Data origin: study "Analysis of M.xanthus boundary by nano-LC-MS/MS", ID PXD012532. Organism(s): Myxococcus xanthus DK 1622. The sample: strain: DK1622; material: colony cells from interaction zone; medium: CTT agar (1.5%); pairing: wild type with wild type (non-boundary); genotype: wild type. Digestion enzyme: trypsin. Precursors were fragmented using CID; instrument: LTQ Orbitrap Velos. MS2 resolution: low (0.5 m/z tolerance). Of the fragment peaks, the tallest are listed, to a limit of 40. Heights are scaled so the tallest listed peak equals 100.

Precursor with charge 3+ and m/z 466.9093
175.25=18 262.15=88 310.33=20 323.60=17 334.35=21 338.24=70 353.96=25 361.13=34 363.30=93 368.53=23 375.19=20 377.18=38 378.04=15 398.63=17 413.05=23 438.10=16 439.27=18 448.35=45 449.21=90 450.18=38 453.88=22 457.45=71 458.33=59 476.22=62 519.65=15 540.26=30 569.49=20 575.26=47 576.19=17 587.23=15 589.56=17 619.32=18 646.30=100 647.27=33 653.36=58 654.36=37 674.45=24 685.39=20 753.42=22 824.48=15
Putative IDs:
1. FQHNLIAVDGER - 99%
Molecular formula: C61H95N19O19
Calculated mass: 1397.7052 Da
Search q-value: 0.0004
Neutral mass: 1397.706 Da
Order not fixed by the main ion series: F1-Q2, H3-I6, G10-R12
Assignments: 323.60 y(6)++, 361.13 y(3), 375.19 y(10)+++, 377.18 b(6)++, 413.05 b(7)++ or b(3), 476.22 y(4), 519.65 b(9)++, 575.26 y(5), 576.19 y(5) isotope, 646.30 y(6), 647.27 y(6) isotope, 753.42 b(6), 824.48 b(7)